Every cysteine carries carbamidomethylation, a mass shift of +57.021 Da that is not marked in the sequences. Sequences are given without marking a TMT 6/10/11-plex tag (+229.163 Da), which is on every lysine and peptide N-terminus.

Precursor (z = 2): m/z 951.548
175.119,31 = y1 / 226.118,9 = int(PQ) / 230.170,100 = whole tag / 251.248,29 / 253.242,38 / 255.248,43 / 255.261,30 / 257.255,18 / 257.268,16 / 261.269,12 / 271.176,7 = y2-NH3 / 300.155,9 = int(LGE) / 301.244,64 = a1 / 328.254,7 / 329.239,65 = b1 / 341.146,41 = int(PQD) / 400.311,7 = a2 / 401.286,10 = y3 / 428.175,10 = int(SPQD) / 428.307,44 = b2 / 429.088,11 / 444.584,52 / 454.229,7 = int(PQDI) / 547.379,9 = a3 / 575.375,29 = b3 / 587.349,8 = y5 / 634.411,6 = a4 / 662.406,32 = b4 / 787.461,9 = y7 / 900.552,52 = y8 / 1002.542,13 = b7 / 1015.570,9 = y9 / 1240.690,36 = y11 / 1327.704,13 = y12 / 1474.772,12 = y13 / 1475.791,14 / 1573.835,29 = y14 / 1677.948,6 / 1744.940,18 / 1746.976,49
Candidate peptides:
1) VVFSPQDISLGELLR [high]
Mods: only the fixed ones | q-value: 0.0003 | From protein: Mitochondrial peptide methionine sulfoxide reductase (A0A3Q2FXK9) | Location: 133-147 | Taxon: Cyprinodon variegatus | Observed mass: 1901.081 Da | Order not fixed by the main ion series: P5-Q6, S9-L10, G11-E12

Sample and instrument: The sample under study is from Cyprinodon variegatus. The sample: run type: fraction series; material: liver; sex: male; TMT mix: 5 ethinyl estradiol 100 ng/L pools and 5 solvent control (DMSO) pools; time: 7 days exposure. Digestion enzyme: trypsin. The instrument used was LTQ Orbitrap Elite.